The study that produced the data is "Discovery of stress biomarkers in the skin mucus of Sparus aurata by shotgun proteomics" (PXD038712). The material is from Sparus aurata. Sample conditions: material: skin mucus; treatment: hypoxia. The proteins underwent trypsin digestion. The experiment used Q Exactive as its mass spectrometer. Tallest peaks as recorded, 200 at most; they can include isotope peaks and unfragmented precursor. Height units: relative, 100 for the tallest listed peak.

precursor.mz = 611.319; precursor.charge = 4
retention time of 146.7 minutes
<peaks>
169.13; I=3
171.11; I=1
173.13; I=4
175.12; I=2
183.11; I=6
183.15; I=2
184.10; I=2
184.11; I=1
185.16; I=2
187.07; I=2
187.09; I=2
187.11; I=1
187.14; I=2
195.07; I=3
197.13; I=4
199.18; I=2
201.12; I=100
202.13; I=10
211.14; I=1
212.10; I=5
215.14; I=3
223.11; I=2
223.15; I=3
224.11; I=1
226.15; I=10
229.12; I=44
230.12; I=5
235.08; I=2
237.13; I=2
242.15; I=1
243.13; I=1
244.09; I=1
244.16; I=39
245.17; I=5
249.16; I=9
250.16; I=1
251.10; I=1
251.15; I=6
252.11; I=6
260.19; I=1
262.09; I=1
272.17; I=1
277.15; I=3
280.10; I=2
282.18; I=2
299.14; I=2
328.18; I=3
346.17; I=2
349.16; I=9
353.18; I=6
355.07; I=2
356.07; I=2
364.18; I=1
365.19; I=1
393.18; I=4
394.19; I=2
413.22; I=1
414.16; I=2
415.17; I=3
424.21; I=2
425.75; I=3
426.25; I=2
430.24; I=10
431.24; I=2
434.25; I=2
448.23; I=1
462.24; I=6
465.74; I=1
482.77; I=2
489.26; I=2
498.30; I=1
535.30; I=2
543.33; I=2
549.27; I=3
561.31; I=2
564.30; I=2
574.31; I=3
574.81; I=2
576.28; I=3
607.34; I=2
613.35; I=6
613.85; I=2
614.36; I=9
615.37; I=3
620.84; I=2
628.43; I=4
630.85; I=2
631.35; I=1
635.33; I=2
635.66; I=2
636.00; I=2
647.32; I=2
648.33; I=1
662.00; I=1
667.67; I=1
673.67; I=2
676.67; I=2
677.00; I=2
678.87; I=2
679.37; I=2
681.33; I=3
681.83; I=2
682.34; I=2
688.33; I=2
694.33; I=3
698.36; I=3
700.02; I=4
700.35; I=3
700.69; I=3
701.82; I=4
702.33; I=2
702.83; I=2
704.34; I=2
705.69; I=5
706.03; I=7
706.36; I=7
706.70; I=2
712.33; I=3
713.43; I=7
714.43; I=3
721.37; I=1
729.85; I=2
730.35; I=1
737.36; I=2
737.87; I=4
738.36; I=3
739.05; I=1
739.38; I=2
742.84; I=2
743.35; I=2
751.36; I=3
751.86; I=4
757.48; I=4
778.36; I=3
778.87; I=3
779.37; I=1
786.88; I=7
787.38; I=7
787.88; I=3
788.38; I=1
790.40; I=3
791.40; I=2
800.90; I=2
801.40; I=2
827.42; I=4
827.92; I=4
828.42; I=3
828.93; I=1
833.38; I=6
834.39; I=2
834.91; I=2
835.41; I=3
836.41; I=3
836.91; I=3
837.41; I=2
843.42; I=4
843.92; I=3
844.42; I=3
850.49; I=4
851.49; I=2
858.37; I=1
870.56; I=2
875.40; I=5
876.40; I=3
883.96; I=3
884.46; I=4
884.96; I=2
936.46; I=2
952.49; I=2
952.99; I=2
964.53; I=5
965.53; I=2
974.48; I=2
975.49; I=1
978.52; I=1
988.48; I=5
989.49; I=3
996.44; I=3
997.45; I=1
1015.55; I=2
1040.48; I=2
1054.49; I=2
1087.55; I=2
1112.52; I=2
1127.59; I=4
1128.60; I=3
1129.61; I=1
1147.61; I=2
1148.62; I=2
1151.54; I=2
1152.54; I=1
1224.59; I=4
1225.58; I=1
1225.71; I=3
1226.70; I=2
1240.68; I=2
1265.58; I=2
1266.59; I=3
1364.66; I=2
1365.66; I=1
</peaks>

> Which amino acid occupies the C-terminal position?
Lysine (K)

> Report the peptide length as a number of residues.
It has 20 residues.

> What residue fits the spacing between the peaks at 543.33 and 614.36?
The gap amounts to 71.03; the matching residue is alanine (A) at residue mass 71.04.

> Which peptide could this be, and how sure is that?
1. DLVPNHLSYYLYNHVAIWPK: 99%

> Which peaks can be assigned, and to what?
201.12: a(2)
229.12: b(2)
244.16: y(2)
226.15: y(2)-18
202.13: a(2) M+1
430.24: y(3)
614.36: y(5)
249.16: YL-28 internal
349.16: PNH internal
713.43: y(6)
706.36: y(17)^3 M+2
706.03: y(17)^3 M+1
252.11: NH internal
251.15: HL internal
462.24: PNHL internal
212.10: PN internal
245.17: y(2) M+1
230.12: b(2) M+1
964.53: y(8)
705.69: y(17)^3
827.92: y(13)^2 M+1
1127.59: y(9)
197.13: VP internal
827.42: y(13)^2
884.46: y(14)^2 M+1
850.49: y(7)
883.96: y(14)^2
615.37: y(5) M+1
714.43: y(6) M+1
277.15: YL internal
169.13: VP-28 internal
328.18: b(3)
223.15: HL-28 internal
415.17: YNH internal
1128.60: y(9) M+1
425.75: y(7)^2
828.42: y(13)^2 M+2
712.33: PNHLSY internal
549.27: PNHLS internal
564.30: y(9)^2
636.00: y(15)^3 M+2
965.53: y(8) M+1
414.16: SYY internal
482.77: y(8)^2
431.24: y(3) M+1
223.11: SY-28 internal
851.49: y(7) M+1
620.84: y(10)^2
346.17: LSY-18 internal
635.66: y(15)^3 M+1
884.96: y(14)^2 M+2
952.99: y(15)^2 M+1
237.13: HV internal
706.70: y(17)^3 M+3
426.25: y(7)^2 M+1
952.49: y(15)^2
635.33: y(15)^3
543.33: y(4)
1240.68: y(10)
364.18: LSY internal
1129.61: y(9) M+2
448.23: VPNH internal
365.19: NHL internal
171.11: VA internal
224.11: NH-28 internal
250.16: YL-28 internal M+1
184.11: PN-28 internal
413.22: y(3)-17
828.93: y(13)^2 M+3
251.10: SY internal

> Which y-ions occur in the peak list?
y2, y3, y4, y5, y6, y7, y8, y9, y10, y13, y14, y15 and y17.

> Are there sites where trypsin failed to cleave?
Zero missed sites.

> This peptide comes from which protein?
Leucine--tRNA ligase, cytoplasmic (LARS1, A0A671UWT6), residues 686 to 705.

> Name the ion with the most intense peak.
m/z 201.12 is identified as a(2), representing the first 2 residues (DL), charge 1+, minus CO.